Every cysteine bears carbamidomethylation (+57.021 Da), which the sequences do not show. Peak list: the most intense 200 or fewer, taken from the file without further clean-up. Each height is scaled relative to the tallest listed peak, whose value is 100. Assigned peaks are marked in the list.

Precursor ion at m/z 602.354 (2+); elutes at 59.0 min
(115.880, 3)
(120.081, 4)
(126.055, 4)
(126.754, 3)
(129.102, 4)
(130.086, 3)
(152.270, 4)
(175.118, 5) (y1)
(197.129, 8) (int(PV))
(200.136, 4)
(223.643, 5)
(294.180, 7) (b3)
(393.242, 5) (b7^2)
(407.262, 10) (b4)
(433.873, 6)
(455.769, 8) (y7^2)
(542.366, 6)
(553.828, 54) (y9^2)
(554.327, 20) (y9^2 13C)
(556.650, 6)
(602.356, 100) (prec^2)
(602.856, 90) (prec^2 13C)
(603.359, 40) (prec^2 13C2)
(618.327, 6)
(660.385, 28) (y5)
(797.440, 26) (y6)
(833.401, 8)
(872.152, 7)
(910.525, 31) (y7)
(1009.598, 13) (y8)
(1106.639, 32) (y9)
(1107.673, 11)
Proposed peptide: PPVLHLQLMR
Posterior probability: 99%
PTMs: none; Taxon: Homo sapiens; Measured neutral mass: 1202.693 Da; Residues whose order the peaks leave open: L6-Q7, L8-M9

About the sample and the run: This sample is of Homo sapiens origin. Peptide fragmentation: HCD.